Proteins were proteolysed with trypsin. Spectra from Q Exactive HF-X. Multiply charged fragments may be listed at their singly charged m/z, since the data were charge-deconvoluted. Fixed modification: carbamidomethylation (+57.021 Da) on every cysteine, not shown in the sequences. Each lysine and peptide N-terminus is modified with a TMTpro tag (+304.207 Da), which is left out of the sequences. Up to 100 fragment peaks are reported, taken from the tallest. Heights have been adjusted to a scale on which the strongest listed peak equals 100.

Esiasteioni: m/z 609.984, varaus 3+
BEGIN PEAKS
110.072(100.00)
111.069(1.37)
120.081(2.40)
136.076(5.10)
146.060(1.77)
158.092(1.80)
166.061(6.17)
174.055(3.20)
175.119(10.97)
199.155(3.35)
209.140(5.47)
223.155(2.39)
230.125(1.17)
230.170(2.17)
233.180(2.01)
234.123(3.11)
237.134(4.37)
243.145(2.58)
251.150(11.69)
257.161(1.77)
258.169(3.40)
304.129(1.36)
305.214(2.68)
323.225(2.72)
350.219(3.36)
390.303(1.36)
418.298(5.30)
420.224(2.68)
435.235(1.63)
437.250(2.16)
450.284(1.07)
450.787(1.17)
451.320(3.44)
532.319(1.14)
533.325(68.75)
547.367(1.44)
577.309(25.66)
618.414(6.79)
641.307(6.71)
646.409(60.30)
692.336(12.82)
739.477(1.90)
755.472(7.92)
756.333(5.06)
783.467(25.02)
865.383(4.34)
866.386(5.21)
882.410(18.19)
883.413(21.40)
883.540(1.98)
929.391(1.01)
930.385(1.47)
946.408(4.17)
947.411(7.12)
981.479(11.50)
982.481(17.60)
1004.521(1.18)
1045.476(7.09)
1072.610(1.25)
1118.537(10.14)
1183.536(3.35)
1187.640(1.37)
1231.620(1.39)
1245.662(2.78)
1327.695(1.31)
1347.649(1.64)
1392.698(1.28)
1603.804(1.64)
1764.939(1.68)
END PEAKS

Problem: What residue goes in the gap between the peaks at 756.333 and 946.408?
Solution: The spacing comes out at 190.075. That corresponds to tryptophan (W) with oxidation to kynurenine, residue mass 190.074.

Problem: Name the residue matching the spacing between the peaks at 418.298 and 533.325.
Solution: The two peaks differ by 115.027; this matches aspartate (D), residue mass 115.027.

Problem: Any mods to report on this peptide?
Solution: Yes, this peptide carries oxidation to kynurenine on W6 and oxidation on M9.

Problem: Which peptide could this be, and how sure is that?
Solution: LDIHVW(kyn)DGM(ox)YVR 90%

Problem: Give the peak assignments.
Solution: 110.072 -> Imm-H; 136.076 -> Imm-Y; 158.092 -> y1-NH3+; 175.119 -> y1+; 209.140 -> int. HV-CO; 223.155 -> int. IH-CO; 237.134 -> int. HV; 251.150 -> int. IH; 257.161 -> y2-NH3+; 305.214 -> intact tag; 350.219 -> int. IHV; 390.303 -> a1+; 418.298 -> b1+; 420.224 -> y3-NH3+; 437.250 -> y3+; 533.325 -> b2+; 577.309 -> y5-CH4SO+; 618.414 -> a3+; 641.307 -> y5+; 646.409 -> b3+; 692.336 -> y6-CH4SO+; 755.472 -> a4+; 756.333 -> y6+; 783.467 -> b4+; 882.410 -> y7-CH4SO+; 946.408 -> y7+; 981.479 -> y8-CH4SO+; 1045.476 -> y8+; 1072.610 -> b6+; 1118.537 -> y9-CH4SO+; 1187.640 -> b7+; 1231.620 -> y10-CH4SO+; 1327.695 -> b9-CH4SO+

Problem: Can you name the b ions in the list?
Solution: b1, b2, b3, b4, b6 and b7.

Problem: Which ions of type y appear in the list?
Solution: y1, y3, y5, y6, y7 and y8.

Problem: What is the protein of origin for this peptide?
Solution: Phospholipase A2 inhibitor LNF2-like (LOC103065631, A0A9F2WIF5), residues 78 to 89.